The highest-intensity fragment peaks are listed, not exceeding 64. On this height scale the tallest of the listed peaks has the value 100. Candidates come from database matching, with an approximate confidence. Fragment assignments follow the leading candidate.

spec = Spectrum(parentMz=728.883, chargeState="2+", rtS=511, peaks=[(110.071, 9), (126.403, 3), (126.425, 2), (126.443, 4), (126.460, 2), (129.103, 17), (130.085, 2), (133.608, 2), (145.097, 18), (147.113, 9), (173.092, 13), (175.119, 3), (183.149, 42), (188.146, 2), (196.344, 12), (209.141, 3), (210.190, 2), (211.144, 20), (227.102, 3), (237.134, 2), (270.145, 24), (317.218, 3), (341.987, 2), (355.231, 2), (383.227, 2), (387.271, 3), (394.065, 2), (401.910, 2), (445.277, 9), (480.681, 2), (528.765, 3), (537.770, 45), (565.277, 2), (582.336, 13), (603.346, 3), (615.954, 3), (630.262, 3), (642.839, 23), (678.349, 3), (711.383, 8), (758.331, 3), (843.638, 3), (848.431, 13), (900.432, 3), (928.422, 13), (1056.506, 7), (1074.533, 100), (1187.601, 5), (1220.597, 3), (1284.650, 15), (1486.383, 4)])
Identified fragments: 147.113 (y1 +K); 317.218 (y3 +GI); 445.277 (y5 +GA); 582.336 (y6 +H); 711.383 (y7 +E); 848.431 (y8 +H); 1074.533 (y10 +PE); 537.770 (y10^2); 642.839 (y12^2 +PL); 173.092 (b2 +TA); 270.145 (b3 +P); 383.227 (b4 +L); 129.103 (y1-H2O); 130.085 (y1-NH3); 528.765 (y10-H2O^2); 145.097 (a2); 183.149 (internal PL-CO); 211.144 (internal PL); 227.102 (internal PE); 630.262 (internal PEHEH); 110.071 (H immonium)
Proposed sequence: TAPLPEHEHGAGIK
Confidence: high
Modifications: none; Molecular formula: C64H101N19O20; Share of listed intensity explained: 76%; Bond coverage: 9 of 13; Organism: Sordaria macrospora; Precursor neutral mass: 1455.751 Da; Order taken from the database: T1-A2, P5-E6, G10-A11, G12-I13

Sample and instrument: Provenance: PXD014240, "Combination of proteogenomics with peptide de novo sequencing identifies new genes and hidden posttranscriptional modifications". The biological source of the sample is Sordaria macrospora. The sample: strain: R19027 (wild type); genotype: wild type; genome: PRJNA391581; material: mycelium; time: 7 days; medium: BMM liquid medium; method: trypsin digestion, pH 8. The protease used was trypsin.